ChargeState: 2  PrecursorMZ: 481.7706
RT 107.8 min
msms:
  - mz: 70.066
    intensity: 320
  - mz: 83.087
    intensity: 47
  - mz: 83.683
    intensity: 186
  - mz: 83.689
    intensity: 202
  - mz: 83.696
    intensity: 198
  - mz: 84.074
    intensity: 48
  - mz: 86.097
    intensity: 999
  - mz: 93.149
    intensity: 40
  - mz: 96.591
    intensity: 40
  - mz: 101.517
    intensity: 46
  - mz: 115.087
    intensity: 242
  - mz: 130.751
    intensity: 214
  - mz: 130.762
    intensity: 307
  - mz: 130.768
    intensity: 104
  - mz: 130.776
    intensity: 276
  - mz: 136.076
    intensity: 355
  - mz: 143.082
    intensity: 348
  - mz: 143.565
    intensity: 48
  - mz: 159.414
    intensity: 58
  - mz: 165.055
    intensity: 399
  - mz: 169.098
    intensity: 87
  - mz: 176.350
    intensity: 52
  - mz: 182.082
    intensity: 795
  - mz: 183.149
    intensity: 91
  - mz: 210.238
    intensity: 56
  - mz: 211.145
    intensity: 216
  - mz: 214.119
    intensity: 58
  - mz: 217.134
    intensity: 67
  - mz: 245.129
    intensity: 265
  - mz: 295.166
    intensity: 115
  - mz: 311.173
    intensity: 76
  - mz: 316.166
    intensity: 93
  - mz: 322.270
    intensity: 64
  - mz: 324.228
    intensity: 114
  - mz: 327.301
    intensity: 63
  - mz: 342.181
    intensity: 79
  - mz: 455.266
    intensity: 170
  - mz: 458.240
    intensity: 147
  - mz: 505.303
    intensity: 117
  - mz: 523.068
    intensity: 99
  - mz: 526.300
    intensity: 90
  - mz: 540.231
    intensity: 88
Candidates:
  AAAPFPLLY	98%
Modifications: none | Chemical formula: C49H71N9O11 | Monoisotopic mass: 961.5273 Da | Precursor mass error: -0.7 ppm | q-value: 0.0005 | Protein: Class E basic helix-loop-helix protein 41 (BHLHE41, Q9C0J9) | Position in protein: 381-389 | Species: Homo sapiens | Neutral mass: 961.527 Da
Annotation: imm. L/I (86.097); y1 (182.082); imm. Y (136.076); b2 (143.082); imm. P (70.066); internal PF (245.129); a2 (115.087); internal PL (211.145); internal PFPL (455.266); b5 (458.240); y4 (505.303); y2 (295.166); internal PLL (324.228); internal APF (316.166); internal PL-28 (183.149); internal AP (169.098); internal PFP (342.181); b4 (311.173); internal PF-28 (217.134); b3 (214.119)

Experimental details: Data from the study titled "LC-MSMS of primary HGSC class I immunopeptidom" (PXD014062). The sample comes from Homo sapiens. Conditions of this sample: material: ovarian tumor tissue; clinical group: high-grade serous ovarian carcinoma; extract: MHC class I immunoprecipitated peptides (W6/32). Protease treatment was omitted before the peptides were measured. The experiment used Q Exactive HF as its mass spectrometer.